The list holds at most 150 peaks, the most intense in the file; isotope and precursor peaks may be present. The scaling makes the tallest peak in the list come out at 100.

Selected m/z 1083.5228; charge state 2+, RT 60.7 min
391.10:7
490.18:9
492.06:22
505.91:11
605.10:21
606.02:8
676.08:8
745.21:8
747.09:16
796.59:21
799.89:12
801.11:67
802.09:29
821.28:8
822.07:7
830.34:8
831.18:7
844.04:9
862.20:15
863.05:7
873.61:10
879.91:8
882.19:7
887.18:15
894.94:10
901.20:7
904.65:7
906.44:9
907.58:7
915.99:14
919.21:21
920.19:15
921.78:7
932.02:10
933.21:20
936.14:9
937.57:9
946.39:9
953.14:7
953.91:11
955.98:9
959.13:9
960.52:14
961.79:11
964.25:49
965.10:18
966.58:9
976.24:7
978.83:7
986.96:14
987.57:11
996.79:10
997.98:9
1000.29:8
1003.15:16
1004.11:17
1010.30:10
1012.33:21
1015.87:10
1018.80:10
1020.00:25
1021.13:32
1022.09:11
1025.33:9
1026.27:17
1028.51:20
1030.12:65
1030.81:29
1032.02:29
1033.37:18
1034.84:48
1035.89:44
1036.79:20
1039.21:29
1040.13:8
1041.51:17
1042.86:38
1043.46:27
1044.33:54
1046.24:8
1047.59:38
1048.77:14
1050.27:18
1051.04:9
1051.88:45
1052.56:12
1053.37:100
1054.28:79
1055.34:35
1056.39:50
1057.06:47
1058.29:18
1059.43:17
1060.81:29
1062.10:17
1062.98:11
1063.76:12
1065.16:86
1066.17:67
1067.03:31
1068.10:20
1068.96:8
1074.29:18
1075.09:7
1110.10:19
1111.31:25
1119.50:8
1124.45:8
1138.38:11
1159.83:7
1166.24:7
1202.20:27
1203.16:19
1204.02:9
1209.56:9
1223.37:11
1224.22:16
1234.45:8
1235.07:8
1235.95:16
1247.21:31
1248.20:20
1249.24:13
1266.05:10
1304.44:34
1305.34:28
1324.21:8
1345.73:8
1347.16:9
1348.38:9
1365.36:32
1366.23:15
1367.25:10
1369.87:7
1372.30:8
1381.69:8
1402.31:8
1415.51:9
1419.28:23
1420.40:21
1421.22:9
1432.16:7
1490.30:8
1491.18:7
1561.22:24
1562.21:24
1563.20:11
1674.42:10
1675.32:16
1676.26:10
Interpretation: DGYAVVAADGPGEYPVITESR
Conf.: firm, 99%
Formula: C95H144N24O34 | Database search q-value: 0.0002 | Order not fixed by the main ion series: D1-Y3, A4-V5, V6-A7, P11-E13, P15-I17, E19-R21
Peak assignments:
391.10: y(3)
492.06: y(4)
801.11: y(7)
964.25: y(8)
1247.21: y(11)
1304.44: y(12)
915.99: y(18)++
505.91: b(5)
676.08: b(7)
747.09: b(8)
862.20: b(9)
919.21: b(10)
1365.36: b(14)
901.20: b(10)-H2O
605.10: b(6) or y(5)
1074.29: precursor-H2O++
802.09: y(7) iso1
863.05: b(9) iso1
920.19: b(10) iso1
965.10: y(8) iso1
1248.20: y(11) iso1
1305.34: y(12) iso1
1366.23: b(14) iso1

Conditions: Digested with trypsin. The fragmentation method was CID. MS2 resolution: low (0.5 m/z tolerance).